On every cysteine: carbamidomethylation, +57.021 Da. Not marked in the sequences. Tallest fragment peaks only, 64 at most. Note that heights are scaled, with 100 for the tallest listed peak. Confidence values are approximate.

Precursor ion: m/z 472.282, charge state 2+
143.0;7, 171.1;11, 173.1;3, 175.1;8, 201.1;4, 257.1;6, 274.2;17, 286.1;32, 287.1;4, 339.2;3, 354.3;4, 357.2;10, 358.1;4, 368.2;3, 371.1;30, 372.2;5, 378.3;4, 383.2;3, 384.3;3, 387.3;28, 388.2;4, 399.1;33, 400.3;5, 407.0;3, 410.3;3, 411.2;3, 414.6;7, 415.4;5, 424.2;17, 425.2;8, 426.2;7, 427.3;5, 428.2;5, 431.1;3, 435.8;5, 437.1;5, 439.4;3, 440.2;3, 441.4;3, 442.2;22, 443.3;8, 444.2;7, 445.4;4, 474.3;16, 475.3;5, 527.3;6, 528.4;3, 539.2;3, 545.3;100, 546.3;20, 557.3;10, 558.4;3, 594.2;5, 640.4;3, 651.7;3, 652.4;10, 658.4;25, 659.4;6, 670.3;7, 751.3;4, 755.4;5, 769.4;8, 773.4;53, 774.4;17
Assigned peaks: 143.0: a2+, 171.1: b2+, 175.1: y1+, 257.1: y2-NH3+, 274.2: y2+, 286.1: b3+, 387.3: y3+ or y7++, 399.1: b4+, 400.3: b4+ isotope, 442.2: a5+, 474.3: y4+, 475.3: y4+ isotope, 527.3: y5-H2O+, 539.2: b6-H2O+, 545.3: y5+, 546.3: y5+ isotope, 557.3: b6+, 558.4: b6+ isotope, 640.4: y6-H2O+, 652.4: b7-H2O+, 658.4: y6+, 659.4: y6+ isotope, 670.3: b7+, 755.4: y7-H2O+, 769.4: b8+, 773.4: y7+, 774.4: y7+ isotope
Suggested sequence: GLDLASIVR (confidence 99%)
Molecular formula: C41H74N12O13
Theoretical neutral mass: 942.5498 Da
Matched intensity: 70%
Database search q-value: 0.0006
Protein: Chorein N-terminal domain-containing protein (TCDM_08064, V5BHK6)
Location: 750-758
Protein's organism: Trypanosoma cruzi
Measured neutral mass: 942.549 Da
Order taken from the database: G1-L2

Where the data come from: Sample organism: Trypanosoma cruzi Dm28c. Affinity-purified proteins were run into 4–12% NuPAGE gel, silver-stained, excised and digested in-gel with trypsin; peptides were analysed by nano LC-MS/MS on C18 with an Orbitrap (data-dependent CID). Proteins were digested with trypsin. Source instrument: LTQ Orbitrap XL ETD. Low-resolution MS/MS; allow 0.5 m/z on fragment masses.